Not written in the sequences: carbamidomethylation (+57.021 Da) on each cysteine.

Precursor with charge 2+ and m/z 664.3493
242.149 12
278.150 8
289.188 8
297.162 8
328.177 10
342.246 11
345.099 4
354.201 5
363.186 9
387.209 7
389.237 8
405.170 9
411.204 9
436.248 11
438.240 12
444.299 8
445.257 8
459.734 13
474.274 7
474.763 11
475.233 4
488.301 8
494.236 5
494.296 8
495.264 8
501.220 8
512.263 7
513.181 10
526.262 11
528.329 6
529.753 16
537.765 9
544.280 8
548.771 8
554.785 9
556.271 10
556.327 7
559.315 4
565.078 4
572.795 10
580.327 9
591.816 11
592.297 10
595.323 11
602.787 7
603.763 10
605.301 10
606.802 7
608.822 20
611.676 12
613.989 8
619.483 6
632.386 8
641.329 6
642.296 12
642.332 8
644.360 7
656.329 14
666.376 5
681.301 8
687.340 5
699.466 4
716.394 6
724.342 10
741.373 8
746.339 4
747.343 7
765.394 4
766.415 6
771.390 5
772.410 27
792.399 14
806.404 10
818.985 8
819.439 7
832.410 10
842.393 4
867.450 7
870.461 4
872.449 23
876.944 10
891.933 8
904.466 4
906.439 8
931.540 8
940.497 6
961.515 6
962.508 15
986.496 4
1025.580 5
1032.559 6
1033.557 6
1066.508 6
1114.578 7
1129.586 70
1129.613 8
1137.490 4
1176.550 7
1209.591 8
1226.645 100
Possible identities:
- TPPAAVQ(+0.98)LMEAAK, moderate
Observed mass: 1326.684 Da
Peaks accounted for: y3 (289.19), y9 (961.52), y10 (1032.56), y11 (1129.59), y12 (1226.65), b5 (438.24), y6-H2O (644.36), y8-H2O (872.45), y12-NH3 2+ (605.30), b3-H2O (278.15), y10 M+1 (1033.56)

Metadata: This one is from Flavobacterium johnsoniae. Protein cleavage by trypsin. The peptides were measured on timsTOF Pro.